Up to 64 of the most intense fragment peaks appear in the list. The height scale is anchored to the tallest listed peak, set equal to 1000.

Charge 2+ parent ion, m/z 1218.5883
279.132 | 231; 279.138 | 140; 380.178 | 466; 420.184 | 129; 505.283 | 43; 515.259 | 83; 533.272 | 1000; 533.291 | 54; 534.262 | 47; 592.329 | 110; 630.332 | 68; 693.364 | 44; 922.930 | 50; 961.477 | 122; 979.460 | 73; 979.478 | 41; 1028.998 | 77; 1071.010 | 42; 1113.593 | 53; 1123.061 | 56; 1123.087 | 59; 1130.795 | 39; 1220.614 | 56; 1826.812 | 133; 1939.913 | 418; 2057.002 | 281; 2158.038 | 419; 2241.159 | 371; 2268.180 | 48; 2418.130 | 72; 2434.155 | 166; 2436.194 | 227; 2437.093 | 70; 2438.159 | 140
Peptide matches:
1) QSGFLPPSFSSTSDTGFTLVTPY | probable
Molecular formula: C112H162N24O37; Calculated monoisotopic mass: 2435.1533 Da; Error: +3.6 ppm; Bonds covered: 7 of 22; Neutral mass: 2435.162 Da; Specificity: one end was not made by the enzyme
Ion assignments:
- y2, 279.132
- y3, 380.178
- y5, 592.329
- b4, 420.184
- b5, 533.272
- b6, 630.332
- b9, 961.477
- b20, 2057.002
- b21, 2158.038
- b5-H2O, 515.259
- b18-H2O, 1826.812
- b19-H2O, 1939.913

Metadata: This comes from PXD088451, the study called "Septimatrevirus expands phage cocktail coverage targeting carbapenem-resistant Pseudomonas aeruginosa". Septimatrevirus and Pbunavirus phages were isolated and characterized for host range against carbapenem-resistant Pseudomonas aeruginosa, cytotoxicity and cocktail stability. Proteomics was used to characterize a purified phage preparation (virion proteins); a single run is deposited. Proteolytic enzyme: trypsin. The data come from timsTOF HT.